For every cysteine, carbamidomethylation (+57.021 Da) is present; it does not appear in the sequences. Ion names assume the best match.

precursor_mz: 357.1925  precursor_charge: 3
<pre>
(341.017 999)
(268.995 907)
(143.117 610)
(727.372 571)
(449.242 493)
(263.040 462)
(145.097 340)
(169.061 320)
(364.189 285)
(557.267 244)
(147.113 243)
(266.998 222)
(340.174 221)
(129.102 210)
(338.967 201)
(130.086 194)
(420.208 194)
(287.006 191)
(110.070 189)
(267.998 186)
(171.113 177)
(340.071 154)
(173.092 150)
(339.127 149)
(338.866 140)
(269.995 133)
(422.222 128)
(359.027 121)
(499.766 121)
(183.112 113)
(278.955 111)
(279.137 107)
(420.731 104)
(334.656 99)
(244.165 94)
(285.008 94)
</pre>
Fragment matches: 147.113 (y(1)), 420.208 (y(4)), 557.267 (y(5)), 279.137 (y(5) 2+), 727.372 (y(7)), 364.189 (y(7) 2+), 420.731 (y(8) 2+), 449.242 (y(9) 2+), 499.766 (y(10) 2+), 173.092 (b(2)), 129.102 (y(1)-H2O), 130.086 (y(1)-NH3), 145.097 (a(2)), 110.070 (imm H)
Best match: ATGIGLHSGEK
Confidence in the match: 0.99
Molecular formula: C45H76N14O16 | Explained intensity: 37% | Bond coverage: 7 of 10 | Neutral mass: 1068.556 Da

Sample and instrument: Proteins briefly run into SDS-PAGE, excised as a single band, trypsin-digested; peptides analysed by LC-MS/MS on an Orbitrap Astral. Enzyme used for proteolysis: trypsin. Acquired on Orbitrap Astral.